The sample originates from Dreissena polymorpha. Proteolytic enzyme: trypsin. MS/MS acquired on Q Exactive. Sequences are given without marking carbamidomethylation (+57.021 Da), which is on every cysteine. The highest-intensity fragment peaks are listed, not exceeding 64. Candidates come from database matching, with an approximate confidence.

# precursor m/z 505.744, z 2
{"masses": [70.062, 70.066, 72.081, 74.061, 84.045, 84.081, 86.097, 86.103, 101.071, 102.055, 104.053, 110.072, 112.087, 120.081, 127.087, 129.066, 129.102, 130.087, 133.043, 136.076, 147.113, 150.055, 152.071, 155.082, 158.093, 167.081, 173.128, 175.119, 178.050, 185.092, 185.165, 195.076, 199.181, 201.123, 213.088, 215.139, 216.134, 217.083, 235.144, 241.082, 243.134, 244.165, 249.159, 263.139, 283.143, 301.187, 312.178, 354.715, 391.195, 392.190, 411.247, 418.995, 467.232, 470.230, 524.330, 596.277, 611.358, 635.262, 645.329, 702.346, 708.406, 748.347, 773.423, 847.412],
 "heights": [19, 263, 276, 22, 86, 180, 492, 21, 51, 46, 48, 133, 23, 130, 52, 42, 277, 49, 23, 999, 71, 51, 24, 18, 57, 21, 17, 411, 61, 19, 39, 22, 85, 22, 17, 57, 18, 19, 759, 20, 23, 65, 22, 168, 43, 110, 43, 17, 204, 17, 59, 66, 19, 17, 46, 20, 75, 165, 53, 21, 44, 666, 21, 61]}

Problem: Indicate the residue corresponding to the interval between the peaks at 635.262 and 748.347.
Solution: Measured gap 113.085 versus residue mass 113.084: a match to leucine or isoleucine (L/I).

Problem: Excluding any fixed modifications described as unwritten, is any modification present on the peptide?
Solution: No, none to report.

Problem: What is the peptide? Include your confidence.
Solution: YVLEDTDR (strong)

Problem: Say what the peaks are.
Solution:
- 175.119: y(1)
- 391.195: y(3)
- 635.262: y(5)
- 748.347: y(6)
- 847.412: y(7)
- 263.139: b(2)
- 158.093: y(1)-NH3
- 235.144: a(2)
- 215.139: LE-CO internal
- 217.083: DT internal
- 243.134: LE internal
- 72.081: imm V
- 74.061: imm T
- 84.045: imm E-H2O
- 86.097: imm L/I
- 102.055: imm E
- 112.087: imm R-NH3
- 136.076: imm Y